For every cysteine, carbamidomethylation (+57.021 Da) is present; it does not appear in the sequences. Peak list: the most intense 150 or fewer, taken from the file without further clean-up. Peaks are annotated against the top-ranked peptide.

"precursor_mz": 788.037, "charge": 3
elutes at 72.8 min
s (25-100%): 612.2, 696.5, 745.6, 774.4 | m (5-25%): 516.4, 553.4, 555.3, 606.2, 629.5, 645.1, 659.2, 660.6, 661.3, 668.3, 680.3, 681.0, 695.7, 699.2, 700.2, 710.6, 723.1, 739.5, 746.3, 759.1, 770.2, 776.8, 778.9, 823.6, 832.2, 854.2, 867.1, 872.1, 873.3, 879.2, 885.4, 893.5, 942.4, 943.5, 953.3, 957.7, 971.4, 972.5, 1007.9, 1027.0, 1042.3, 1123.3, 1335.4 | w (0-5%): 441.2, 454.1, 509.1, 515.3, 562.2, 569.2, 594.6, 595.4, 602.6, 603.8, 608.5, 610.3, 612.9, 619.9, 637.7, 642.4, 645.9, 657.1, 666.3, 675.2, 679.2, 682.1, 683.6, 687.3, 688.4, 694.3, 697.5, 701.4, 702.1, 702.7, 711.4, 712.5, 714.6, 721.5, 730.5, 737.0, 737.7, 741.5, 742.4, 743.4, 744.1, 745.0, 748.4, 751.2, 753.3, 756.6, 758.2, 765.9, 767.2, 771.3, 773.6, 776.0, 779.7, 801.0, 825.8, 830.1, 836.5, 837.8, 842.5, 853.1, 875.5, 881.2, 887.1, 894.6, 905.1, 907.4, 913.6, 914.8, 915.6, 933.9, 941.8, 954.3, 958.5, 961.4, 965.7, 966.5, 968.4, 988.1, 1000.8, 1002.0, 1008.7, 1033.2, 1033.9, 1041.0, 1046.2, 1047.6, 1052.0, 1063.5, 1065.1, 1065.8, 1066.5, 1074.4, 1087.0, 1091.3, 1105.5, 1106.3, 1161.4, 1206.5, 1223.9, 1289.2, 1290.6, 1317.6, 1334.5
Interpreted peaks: 441.2 -> y3, 555.3 -> y4, 612.2 -> y5, 699.2 -> y6, 885.4 -> y7, 942.4 -> y8, 1105.5 -> y9, 660.6 -> y11²⁺, 696.5 -> y12²⁺, 745.6 -> y13²⁺, 872.1 -> b8, 971.4 -> b9, 1042.3 -> b10, 739.5 -> b14²⁺, 832.2 -> b15²⁺, 1027.0 -> b19²⁺, 854.2 -> b8-H2O, 953.3 -> b9-H2O, 867.1 -> b16-H2O²⁺, 700.2 -> y6 iso1, 873.3 -> b8 iso1, 943.5 -> y8 iso1, 954.3 -> b9-H2O iso1, 972.5 -> b9 iso1
Proposed peptide: LTESPCALVASQYGWSGNMER[Label:13C(6)] [secure]
Bond coverage: 11 of 20; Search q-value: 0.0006; Precursor neutral mass: 2361.089 Da; Residues whose order the peaks leave open: L1-L8, S11-Q12, E20-R21

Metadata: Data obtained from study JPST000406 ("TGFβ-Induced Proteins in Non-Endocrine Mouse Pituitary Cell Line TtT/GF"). The sample is from Mus musculus. Experimental condition: strain: TtT/GF; material: cultured cells; silac mix: vehicle (light) and SB431542 TGFβ receptor I inhibitor (heavy); fraction: fraction 4. Enzyme used for proteolysis: trypsin. Spectra from LTQ Orbitrap. Fragment m/z values are accurate only to about 0.5.